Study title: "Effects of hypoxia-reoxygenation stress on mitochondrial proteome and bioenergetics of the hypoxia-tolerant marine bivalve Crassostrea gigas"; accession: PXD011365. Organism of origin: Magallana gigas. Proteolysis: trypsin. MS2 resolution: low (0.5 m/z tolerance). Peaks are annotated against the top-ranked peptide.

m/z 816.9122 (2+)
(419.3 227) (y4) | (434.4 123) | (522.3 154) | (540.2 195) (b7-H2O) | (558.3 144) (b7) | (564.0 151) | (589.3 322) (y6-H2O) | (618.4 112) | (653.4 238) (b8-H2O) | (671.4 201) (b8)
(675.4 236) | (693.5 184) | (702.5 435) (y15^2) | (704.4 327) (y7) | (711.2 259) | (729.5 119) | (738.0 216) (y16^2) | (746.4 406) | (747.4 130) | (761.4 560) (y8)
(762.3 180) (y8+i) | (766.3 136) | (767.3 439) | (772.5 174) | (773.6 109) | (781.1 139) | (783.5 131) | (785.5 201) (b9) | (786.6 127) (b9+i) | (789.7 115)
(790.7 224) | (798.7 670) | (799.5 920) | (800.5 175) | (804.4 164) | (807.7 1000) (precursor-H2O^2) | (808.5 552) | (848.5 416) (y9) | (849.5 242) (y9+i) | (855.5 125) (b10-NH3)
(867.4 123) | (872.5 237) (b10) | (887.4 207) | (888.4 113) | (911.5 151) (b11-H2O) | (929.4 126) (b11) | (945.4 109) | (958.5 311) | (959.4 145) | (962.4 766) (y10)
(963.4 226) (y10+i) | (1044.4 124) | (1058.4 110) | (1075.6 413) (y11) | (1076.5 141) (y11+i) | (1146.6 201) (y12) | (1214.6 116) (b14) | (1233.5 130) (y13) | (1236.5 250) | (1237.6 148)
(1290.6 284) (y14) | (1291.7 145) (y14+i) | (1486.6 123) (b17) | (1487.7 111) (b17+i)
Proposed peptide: SAALGSALNSGPSTSANK
Est. probability: 0.99
Modifications: none | Chemical formula: C66H113N21O27 | Calculated monoisotopic mass: 1631.8115 Da | Cleavages seen: 12 of 17 | Neutral mass: 1631.810 Da | Stretches of unproven order: S1-A2, P12-T14, S15-N17